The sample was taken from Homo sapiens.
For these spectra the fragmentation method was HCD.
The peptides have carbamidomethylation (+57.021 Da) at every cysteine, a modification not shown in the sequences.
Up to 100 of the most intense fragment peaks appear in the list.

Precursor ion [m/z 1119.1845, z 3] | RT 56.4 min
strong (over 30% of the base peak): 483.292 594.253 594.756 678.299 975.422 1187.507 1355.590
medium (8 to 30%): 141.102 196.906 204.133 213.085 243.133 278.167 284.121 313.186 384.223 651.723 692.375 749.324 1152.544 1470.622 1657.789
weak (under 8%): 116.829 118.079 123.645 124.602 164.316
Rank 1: AIQAVESTSEDGQTIIEIDPAPDPEAEDTEGK
Estimated confidence: strong
Modifications: none
Calculated mass: 3354.5474 Da
Protein: Glucocorticoid modulatory element-binding protein 1 (GMEB1, Q9Y692)
Measured neutral mass: 3354.532 Da
Residues the ladder does not order: A1-Q3, E6-I18, P20-A21, P22-D23, P24-E25, E27-E30, G31-K32
Peak labels:
m/z 204.133: y2
m/z 213.085: internal DP
m/z 243.133: internal IE
m/z 284.121: internal DPA
m/z 313.186: b3
m/z 384.223: b4
m/z 483.292: b5
m/z 594.253: y11^2
m/z 594.756: y11^2 iso1
m/z 678.299: y6
m/z 749.324: y7
m/z 975.422: y9
m/z 1187.507: y11
m/z 1355.590: y13
m/z 1470.622: y14